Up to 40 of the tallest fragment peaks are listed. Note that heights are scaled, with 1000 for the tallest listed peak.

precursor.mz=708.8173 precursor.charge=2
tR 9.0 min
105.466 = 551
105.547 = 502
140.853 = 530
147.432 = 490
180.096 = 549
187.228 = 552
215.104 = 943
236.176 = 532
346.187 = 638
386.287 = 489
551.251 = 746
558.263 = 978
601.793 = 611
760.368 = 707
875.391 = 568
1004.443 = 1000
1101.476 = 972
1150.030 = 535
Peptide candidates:
1) VDTPEDTTPDNGR [99%]
Modifications: none | Calculated monoisotopic mass: 1415.6165 Da | Mass error: +2.5 ppm | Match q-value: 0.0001 | Organism: Saccharomyces cerevisiae | Stretches of unproven order: V1-D2, P9-D10, N11-R13
Ions assigned: [(215.104, "b2"), (346.187, "y3"), (551.251, "y10^2"), (558.263, "y5"), (760.368, "y7"), (875.391, "y8"), (1004.443, "y9"), (1101.476, "y10")]

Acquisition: Sample origin: Saccharomyces cerevisiae. Experimental condition: material: mitochondria; genotype: wild type; method: Orbitrap Exploris 480, DDA positive mode. The digest was prepared with trypsin. Fragmentation by HCD.